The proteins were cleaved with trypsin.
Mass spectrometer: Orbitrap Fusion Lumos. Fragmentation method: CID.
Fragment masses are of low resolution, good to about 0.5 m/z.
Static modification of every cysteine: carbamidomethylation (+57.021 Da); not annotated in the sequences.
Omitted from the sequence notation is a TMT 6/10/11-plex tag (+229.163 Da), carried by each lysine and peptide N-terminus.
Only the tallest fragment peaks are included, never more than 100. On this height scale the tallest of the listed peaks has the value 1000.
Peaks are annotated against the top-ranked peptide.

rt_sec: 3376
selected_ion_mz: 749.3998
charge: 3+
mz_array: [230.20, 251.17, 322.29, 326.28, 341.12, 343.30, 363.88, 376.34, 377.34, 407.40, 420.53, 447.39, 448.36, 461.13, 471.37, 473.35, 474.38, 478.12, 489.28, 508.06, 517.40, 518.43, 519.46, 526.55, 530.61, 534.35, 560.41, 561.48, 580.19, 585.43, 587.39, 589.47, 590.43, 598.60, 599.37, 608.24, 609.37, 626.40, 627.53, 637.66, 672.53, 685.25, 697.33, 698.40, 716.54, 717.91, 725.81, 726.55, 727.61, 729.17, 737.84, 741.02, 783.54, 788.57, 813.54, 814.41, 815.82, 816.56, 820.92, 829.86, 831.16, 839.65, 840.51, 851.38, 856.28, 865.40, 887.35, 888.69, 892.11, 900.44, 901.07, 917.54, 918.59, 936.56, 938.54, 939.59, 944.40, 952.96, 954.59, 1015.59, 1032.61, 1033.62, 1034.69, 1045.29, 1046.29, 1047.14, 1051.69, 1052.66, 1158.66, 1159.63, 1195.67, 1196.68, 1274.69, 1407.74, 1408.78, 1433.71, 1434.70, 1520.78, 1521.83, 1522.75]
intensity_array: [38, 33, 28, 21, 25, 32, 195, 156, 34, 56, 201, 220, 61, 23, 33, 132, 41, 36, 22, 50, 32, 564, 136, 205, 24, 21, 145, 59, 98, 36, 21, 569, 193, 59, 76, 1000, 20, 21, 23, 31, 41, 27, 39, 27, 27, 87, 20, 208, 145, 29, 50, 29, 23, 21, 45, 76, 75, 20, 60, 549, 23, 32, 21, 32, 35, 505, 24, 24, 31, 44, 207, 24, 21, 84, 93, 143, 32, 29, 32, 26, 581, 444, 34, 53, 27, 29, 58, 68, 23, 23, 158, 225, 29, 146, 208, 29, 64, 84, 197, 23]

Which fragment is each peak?
376.34: y1; 447.39: y2; 518.43: y3; 589.47: y4; 726.55: y5; 363.88: y5++; 839.65: y6; 420.53: y6++; 954.59: y7; 1051.69: y8; 526.55: y8++; 608.24: y9++; 888.69: y15++; 343.30: b1; 471.37: b2; 585.43: b3; 672.53: b4; 816.56: b6; 917.54: b7; 1032.61: b8; 1195.67: b9; 1407.74: b11; 1520.78: b12; 829.86: b13++; 865.40: b14++; 1015.59: b8-NH3; 1274.69: b10-H2O; 377.34: y1 M+1; 448.36: y2 M+1; 519.46: y3 M+1; 590.43: y4 M+1; 840.51: y6 M+1; 1033.62: b8 M+1

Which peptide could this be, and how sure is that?
IQNSSGTDYPDIHAAAK (high)

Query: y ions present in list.
y1, y2, y3, y4, y5, y6, y7, y8, y9 and y15.

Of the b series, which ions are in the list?
b1, b2, b3, b4, b6, b7, b8, b9, b11, b12, b13 and b14.

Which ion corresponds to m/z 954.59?
At m/z 954.59 the ion is y7, which denotes the last 7 residues (DIHAAAK), charge 1+.